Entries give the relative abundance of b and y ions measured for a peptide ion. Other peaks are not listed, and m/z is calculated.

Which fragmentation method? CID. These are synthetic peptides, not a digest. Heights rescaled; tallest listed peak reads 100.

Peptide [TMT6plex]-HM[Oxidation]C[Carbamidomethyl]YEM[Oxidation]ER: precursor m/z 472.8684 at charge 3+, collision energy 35
175.12 (2) "y1"
257.64 (3) "b2++"
337.65 (6) "b3++"
367.23 (14) "b1"
419.18 (2) "b4++"
451.20 (5) "y3"
452.17 (100) "y6++"
483.70 (2) "b5++"
514.26 (2) "b2"
525.69 (13) "y7++"
557.22 (1) "b6++"
580.24 (8) "y4"
621.74 (2) "b7++"
743.30 (6) "y5"
903.33 (2) "y6"

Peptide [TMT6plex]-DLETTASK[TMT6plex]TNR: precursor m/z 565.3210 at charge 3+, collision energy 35
175.12 (7) "y1"
289.16 (2) "y2"
345.20 (21) "b1"
374.24 (3) "y4++"
390.21 (3) "y3"
417.75 (7) "y5++"
453.27 (8) "y6++"
458.28 (13) "b2"
503.80 (7) "y7++"
554.32 (33) "y8++"
587.32 (40) "b3"
618.84 (8) "y9++"
652.88 (21) "b8++"
675.38 (38) "y10++"
688.37 (9) "b4"
703.40 (16) "b9++"
747.47 (7) "y4"
760.42 (100) "b10++"
789.42 (7) "b5"
834.50 (4) "y5"
860.46 (4) "b6"
905.54 (2) "y6"
947.49 (2) "b7"
1006.58 (2) "y7"
1107.63 (1) "y8"

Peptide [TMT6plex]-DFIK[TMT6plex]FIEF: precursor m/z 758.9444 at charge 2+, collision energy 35
345.20 (10) "b1"
481.81 (24) "b4++"
492.27 (7) "b2"
555.28 (57) "y4"
586.85 (1) "y7++"
605.35 (8) "b3"
611.88 (64) "b6++"
676.40 (100) "b7++"
912.54 (11) "y5"
962.61 (3) "b4"
1025.62 (5) "y6"
1109.68 (2) "b5"
1172.69 (13) "y7"
1222.76 (2) "b6"

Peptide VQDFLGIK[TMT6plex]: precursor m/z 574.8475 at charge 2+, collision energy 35
228.13 (6) "b2"
343.16 (8) "b3"
376.28 (76) "y1"
461.28 (1) "y6++"
489.36 (20) "y2"
490.23 (16) "b4"
525.31 (4) "y7++"
546.38 (100) "y3"
603.31 (23) "b5"
659.47 (24) "y4"
660.34 (15) "b6"
773.42 (31) "b7"
806.53 (9) "y5"
921.56 (21) "y6"

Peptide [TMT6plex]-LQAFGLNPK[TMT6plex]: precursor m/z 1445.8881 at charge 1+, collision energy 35
471.31 (7) "b2"
473.33 (25) "y2"
542.35 (9) "b3"
587.37 (10) "y3"
689.42 (15) "b4"
700.46 (3) "y4"
746.44 (20) "b5"
757.48 (12) "y5"
859.52 (29) "b6"
904.55 (12) "y6"
973.57 (100) "b7"
975.58 (14) "y7"
1070.62 (7) "b8"
1103.64 (12) "y8"

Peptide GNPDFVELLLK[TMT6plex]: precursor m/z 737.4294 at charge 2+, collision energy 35
376.28 (88) "y1"
384.15 (1) "b4"
472.32 (2) "y6++"
489.36 (100) "y2"
531.22 (6) "b5"
602.44 (67) "y3"
603.37 (12) "y8++"
630.29 (16) "b6"
651.90 (66) "y9++"
708.92 (25) "y10++"
715.53 (32) "y4"
759.33 (7) "b7"
844.57 (38) "y5"
872.41 (28) "b8"
943.64 (19) "y6"
985.50 (60) "b9"
1090.71 (4) "y7"
1098.58 (60) "b10"
1302.79 (1) "y9"

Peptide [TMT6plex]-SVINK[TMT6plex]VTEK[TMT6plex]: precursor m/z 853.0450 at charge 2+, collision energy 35
317.20 (14) "b1"
376.28 (100) "y1"
416.27 (27) "b2"
505.32 (20) "y2"
529.35 (12) "b3"
531.85 (12) "y5++"
550.37 (8) "b6++"
588.87 (13) "y6++"
600.89 (38) "b7++"
606.37 (44) "y3"
643.40 (26) "b4"
645.41 (22) "y7++"
665.41 (29) "b8++"
694.95 (42) "y8++"
705.43 (50) "y4"
1000.66 (31) "b5"
1062.69 (14) "y5"
1099.72 (34) "b6"
1176.74 (34) "y6"
1200.77 (35) "b7"
1289.82 (16) "y7"
1329.81 (40) "b8"
1388.89 (5) "y8"

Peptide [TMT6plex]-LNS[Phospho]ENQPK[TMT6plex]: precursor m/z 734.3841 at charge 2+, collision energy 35
343.25 (12) "b1"
358.22 (1) "y4++"
376.28 (18) "y1"
422.74 (2) "y5++"
457.30 (17) "b2"
473.33 (100) "y2"
506.24 (3) "y6++"
563.26 (1) "y7++"
601.39 (55) "y3"
624.30 (9) "b3"
715.43 (28) "y4"
753.34 (3) "b4"
844.47 (42) "y5"
867.38 (27) "b5"
995.44 (62) "b6"
1011.47 (6) "y6"
1092.49 (3) "b7"
1125.51 (5) "y7"

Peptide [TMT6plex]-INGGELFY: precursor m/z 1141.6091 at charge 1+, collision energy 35
343.25 (2) "b1"
457.30 (5) "b2"
514.32 (3) "b3"
571.28 (7) "y4"
700.38 (53) "b5"
799.36 (1) "y7"
813.47 (60) "b6"
960.54 (100) "b7"

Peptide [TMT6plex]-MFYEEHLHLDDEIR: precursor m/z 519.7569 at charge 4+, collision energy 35
175.12 (11) "y1"
266.64 (2) "y4++"
288.20 (47) "y2"
299.82 (1) "y7+++"
324.15 (2) "y5++"
337.51 (1) "y8+++"
361.21 (12) "b1"
380.70 (14) "y6++"
383.20 (17) "y9+++"
417.25 (22) "y3"
426.21 (22) "y10+++"
439.55 (22) "b8+++"
449.22 (10) "y7++"
469.23 (11) "y11+++"
505.77 (36) "y8++"
508.28 (83) "b2"
532.27 (33) "y4"
533.75 (23) "b6++"
553.93 (29) "b11+++"
572.61 (11) "y13+++"
574.30 (23) "y9++"
590.29 (10) "b7++"
596.94 (44) "b12+++"
634.64 (9) "b13+++"
638.82 (39) "y10++"
647.30 (56) "y5"
658.82 (100) "b8++"
671.34 (28) "b3"
703.34 (43) "y11++"
715.36 (3) "b9++"
760.38 (13) "y6"
772.87 (6) "b10++"
784.87 (12) "y12++"
800.39 (23) "b4"
830.39 (8) "b11++"
894.91 (3) "b12++"
897.44 (11) "y7"
929.43 (7) "b5"
1010.53 (1) "y8"
1066.49 (2) "b6"
1179.57 (4) "b7"

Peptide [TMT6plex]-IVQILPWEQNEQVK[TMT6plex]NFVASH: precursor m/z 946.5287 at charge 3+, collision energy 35
314.15 (7) "y3"
343.25 (7) "b1"
413.21 (7) "y4"
442.32 (7) "b2"
516.30 (4) "y7++"
560.28 (3) "y5"
565.83 (3) "y8++"
570.38 (22) "b3"
629.86 (2) "y9++"
674.33 (11) "y6"
683.47 (44) "b4"
694.38 (4) "y10++"
751.40 (8) "y11++"
796.55 (100) "b5"
815.43 (8) "y12++"
879.95 (4) "y13++"
893.60 (6) "b6"
972.99 (1) "y14++"
1021.52 (32) "y15++"
1031.58 (18) "y7"
1078.06 (17) "y16++"
1079.68 (12) "b7"
1082.63 (27) "b14++"
1130.65 (7) "y8"
1134.60 (5) "y17++"
1139.65 (25) "b15++"
1198.63 (4) "y18++"
1208.72 (12) "b8"
1213.19 (13) "b16++"
1248.17 (17) "y19++"
1258.71 (4) "y9"
1262.72 (56) "b17++"
1298.24 (67) "b18++"
1336.78 (5) "b9"
1341.75 (61) "b19++"
1387.75 (3) "y10"
1450.83 (3) "b10"
1501.80 (2) "y11"
1579.87 (2) "b11"
1629.85 (2) "y12"
1707.93 (1) "b12"
1807.00 (3) "b13"

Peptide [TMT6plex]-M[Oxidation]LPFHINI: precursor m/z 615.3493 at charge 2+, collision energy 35
246.14 (1) "y2"
359.23 (5) "y3"
370.71 (2) "y6++"
377.21 (2) "b1"
427.25 (2) "y7++"
436.24 (100) "b5++"
490.29 (5) "b2"
492.78 (48) "b6++"
496.29 (4) "y4"
549.80 (61) "b7++"
587.34 (55) "b3"
734.41 (11) "b4"
740.41 (4) "y6"
871.47 (12) "b5"
984.55 (4) "b6"